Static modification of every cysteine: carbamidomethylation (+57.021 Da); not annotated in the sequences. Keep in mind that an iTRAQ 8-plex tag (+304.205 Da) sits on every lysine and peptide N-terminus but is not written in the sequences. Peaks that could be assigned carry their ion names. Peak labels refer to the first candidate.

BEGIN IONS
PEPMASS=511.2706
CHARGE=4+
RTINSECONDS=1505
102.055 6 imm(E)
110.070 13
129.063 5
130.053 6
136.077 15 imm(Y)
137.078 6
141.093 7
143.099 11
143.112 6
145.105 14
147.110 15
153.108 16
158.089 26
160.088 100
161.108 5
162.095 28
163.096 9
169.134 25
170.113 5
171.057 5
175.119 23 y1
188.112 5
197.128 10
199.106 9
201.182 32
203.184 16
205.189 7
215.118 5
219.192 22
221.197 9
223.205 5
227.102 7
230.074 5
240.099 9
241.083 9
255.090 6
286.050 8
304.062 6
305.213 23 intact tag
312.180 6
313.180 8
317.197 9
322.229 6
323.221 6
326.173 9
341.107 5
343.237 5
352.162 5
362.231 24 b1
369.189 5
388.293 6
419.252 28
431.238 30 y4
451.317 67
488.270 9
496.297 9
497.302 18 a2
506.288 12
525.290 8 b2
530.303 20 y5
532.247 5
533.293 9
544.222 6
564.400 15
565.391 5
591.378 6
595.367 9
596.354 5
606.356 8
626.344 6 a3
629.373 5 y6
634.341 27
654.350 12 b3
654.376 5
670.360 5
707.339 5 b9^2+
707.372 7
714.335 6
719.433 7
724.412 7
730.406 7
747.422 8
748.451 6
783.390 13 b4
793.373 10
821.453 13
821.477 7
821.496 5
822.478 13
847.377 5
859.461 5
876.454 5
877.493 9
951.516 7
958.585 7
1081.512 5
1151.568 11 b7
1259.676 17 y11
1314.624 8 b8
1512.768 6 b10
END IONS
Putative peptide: GYEEPDRYVVVGAQR
Assignment confidence: 0.99
Modifications: only the fixed ones; Calculated mass: 2041.0536 Da; Error: -0.1 ppm; Share of listed intensity explained: 22%; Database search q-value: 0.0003; Protein: Transferrin receptor protein 1 (Tfrc, Q62351); Protein positions: 397-411; Observed mass: 2041.053 Da; Order not fixed by the main ion series: P5-R7, G12-Q14

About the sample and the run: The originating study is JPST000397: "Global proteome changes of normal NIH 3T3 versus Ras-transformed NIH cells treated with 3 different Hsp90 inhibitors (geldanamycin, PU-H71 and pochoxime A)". Sample organism: Mus musculus. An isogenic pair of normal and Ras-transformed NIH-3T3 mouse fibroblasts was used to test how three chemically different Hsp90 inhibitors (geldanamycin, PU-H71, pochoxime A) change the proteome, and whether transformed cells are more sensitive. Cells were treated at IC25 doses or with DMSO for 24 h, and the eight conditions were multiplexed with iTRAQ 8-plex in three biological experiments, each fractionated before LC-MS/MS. Recorded for this sample: material: cultured fibroblast cells; time: 24 h treatment; medium: DMEM with 10% fetal bovine serum; mixed in run: normal NIH-3T3 and Ras-transformed NIH-3T3 cells treated with vehicle (DMSO), geldanamycin, PU-H71 or pochoxime A. The digestion used trypsin. Acquired on TripleTOF 5600.